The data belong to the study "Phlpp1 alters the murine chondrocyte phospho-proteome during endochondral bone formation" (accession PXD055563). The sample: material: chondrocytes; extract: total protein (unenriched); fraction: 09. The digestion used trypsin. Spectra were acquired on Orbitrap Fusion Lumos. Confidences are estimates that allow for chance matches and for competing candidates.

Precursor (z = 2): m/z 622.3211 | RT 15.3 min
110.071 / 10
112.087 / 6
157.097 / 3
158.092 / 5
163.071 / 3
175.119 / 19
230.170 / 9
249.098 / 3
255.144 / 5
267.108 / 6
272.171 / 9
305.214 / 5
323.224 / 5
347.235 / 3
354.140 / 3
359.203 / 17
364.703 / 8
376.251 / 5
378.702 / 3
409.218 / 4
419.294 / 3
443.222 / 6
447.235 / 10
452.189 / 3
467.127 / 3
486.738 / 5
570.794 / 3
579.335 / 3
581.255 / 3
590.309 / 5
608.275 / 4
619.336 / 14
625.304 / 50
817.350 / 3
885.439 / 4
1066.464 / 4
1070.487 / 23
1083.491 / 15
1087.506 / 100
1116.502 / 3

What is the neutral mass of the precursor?
The calculation (m/z − 1.00728) × 2 returns 1242.628 Da.

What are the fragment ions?
110.071: imm. H, 112.087: imm. R-NH3, 158.092: y(1)-NH3, 175.119: y(1), 255.144: y(2)-NH3, 272.171: y(2), 305.214: intact tag, 354.140: internal HES, 359.203: y(3), 376.251: b(1), 378.702: b(4)²⁺, 443.222: b(5)²⁺, 486.738: b(6)²⁺, 608.275: y(5)-NH3, 619.336: b(3), 625.304: y(5), 885.439: b(5)

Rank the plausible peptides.
  [TMTpro]-AQDHESPR - 0.99

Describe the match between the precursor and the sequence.
Expected m/z 622.3212; deviation -0.1 ppm.

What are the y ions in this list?
y1, y2, y3 and y5.

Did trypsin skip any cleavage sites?
There are none.

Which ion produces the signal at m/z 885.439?
The ion at m/z 885.439 is b(5), corresponding to the first 5 residues (AQDHE), charge 1+.